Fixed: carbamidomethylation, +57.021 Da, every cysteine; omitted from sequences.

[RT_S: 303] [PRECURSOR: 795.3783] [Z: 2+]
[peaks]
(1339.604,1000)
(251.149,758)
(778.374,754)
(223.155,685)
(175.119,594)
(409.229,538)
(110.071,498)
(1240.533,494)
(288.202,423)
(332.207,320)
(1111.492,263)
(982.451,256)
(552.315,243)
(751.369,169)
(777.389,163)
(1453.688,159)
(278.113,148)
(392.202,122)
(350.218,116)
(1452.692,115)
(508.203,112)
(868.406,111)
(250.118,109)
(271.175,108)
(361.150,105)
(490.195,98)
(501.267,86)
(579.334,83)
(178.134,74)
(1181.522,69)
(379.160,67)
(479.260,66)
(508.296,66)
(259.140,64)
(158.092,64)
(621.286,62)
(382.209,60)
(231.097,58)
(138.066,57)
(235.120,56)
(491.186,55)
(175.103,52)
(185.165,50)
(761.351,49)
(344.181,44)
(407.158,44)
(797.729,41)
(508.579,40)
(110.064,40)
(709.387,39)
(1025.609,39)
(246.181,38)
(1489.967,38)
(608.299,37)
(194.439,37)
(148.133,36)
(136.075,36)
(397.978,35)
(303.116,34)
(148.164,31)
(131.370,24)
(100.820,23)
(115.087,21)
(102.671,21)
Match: HLVEENCEAVPHR, very high
Elemental formula: C66H104N22O22S
Intensity explained: 63%
Bonds covered: 10 of 12
Order not fixed by the main ion series: C7-E8, P11-H12
Interpreted peaks: 1339.604 is y11 | 251.149 is b2 | 223.155 is a2 | 175.119 is y1 | 409.229 is y3 | 110.071 is immonium H | 1240.533 is y10 | 332.207 is b3-H2O | 1111.492 is y9 | 982.451 is y8 | 1453.688 is y12 isotope | 392.202 is y3-NH3 | 350.218 is b3 | 1452.692 is y12 | 868.406 is y7 | 579.334 is y5 | 1181.522 is b10 | 479.260 is b4 | 508.296 is y4 | 158.092 is y1-NH3 | 235.120 is int. PH | 608.299 is b5

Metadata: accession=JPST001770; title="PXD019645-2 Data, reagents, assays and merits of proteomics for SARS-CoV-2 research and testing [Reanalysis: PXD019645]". The peptides come from proteins digested with trypsin. Run on Orbitrap Fusion Lumos.